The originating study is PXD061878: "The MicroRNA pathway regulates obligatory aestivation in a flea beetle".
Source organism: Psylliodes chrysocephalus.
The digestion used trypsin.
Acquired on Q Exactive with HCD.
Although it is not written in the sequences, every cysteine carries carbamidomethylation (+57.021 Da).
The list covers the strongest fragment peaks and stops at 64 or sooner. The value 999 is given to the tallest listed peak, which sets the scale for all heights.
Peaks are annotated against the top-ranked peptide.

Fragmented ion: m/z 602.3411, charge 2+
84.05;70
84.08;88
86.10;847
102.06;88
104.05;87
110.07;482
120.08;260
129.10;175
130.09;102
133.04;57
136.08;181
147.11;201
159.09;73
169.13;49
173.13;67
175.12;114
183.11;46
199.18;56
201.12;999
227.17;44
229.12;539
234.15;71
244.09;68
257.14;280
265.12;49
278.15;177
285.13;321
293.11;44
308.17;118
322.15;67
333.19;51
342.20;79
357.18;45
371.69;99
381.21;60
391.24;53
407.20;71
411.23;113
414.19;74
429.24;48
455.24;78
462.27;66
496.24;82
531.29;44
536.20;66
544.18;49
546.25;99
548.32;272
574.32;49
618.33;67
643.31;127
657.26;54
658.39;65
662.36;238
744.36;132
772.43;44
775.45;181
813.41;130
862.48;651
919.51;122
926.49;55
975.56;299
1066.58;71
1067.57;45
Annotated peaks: 175.12 = y1+, 548.32 = y4+, 662.36 = y5+, 775.45 = y6+, 862.48 = y7+, 975.56 = y8+, 229.12 = b2+, 342.20 = b3+, 429.24 = b4+, 531.29 = y4-NH3+, 411.23 = b4-H2O+, 201.12 = a2+, 199.18 = int. II-CO, 227.17 = int. II, 86.10 = imm L/I, 136.08 = imm Y
Assignment: DIISLNPLYR (confidence 99%)
Modified residues: none
Calculated monoisotopic mass: 1202.6659 Da
Cleavages seen: 6 of 9
Protein: Lon protease homolog (PSYICH_LOCUS650, A0A9P0G7C0)
Residues: 31-40
Protein's organism: Psylliodes chrysocephalus
Neutral mass: 1202.668 Da
Order taken from the database: D1-I2, P7-Y9